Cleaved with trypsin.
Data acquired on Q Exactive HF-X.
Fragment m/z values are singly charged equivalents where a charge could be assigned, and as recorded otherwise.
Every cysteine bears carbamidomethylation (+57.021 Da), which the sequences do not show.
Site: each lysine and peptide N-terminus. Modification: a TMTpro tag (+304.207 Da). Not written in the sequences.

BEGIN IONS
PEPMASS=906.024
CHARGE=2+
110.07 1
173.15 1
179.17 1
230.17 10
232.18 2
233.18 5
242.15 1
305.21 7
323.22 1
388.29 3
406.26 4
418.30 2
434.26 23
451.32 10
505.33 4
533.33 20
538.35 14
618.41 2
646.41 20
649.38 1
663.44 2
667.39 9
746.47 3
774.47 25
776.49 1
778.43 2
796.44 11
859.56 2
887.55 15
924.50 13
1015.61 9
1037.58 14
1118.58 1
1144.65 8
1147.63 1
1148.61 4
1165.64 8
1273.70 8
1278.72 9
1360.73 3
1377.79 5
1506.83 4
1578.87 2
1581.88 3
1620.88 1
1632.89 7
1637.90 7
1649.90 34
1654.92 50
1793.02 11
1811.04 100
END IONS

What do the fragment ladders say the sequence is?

The precursor at m/z 906.024, charge 2+, has a neutral mass of 1810.033 Da.

y ladder, starting at 19.018 for water plus a proton, read from the C-terminus:
y1 451.32: +432.30 = K(+304.21)
y2 538.35: +87.03 = S
y3 667.39: +129.04 = E
y4 796.44: +129.05 = E
y5 924.50: +128.06 = Q
y6 1037.58: +113.08 = L/I
y7 1165.64: +128.06 = Q
y8 1278.72: +113.08 = L/I
y9 1377.79: +99.07 = V
Intact peptide (MH+) less the final y ion: 433.25 = E with the terminal +304.21

Beginning at a proton (1.007), read the b ions from the N-terminus:
b1 434.26: +433.25 = E with the terminal +304.21
b2 533.33: +99.07 = V
b3 646.41: +113.08 = L/I
b4 774.47: +128.06 = Q
b5 887.55: +113.08 = L/I
b6 1015.61: +128.06 = Q
b7 1144.65: +129.04 = E
b8 1273.70: +129.05 = E
b9 1360.73: +87.03 = S
Final b -> MH+ less water: 432.30 = K(+304.21)

Matched to EVLQLQEESK, 1810.033 Da calc. These steps cannot tell L from I.

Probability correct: 99%
What each peak is: 451.32 (y1), 538.35 (y2), 667.39 (y3), 796.44 (y4), 924.50 (y5), 1037.58 (y6), 1165.64 (y7), 1278.72 (y8), 1377.79 (y9), 434.26 (b1), 533.33 (b2), 646.41 (b3), 774.47 (b4), 887.55 (b5), 1015.61 (b6), 1144.65 (b7), 1273.70 (b8), 1360.73 (b9), 649.38 (y3-18), 778.43 (y4-18), 1147.63 (y7-18), 1148.61 (y7-17), 406.26 (a1), 505.33 (a2), 618.41 (a3), 746.47 (a4), 859.56 (a5), 1811.04 (prec), 242.15 (internal LQ), 305.21 (intact tag)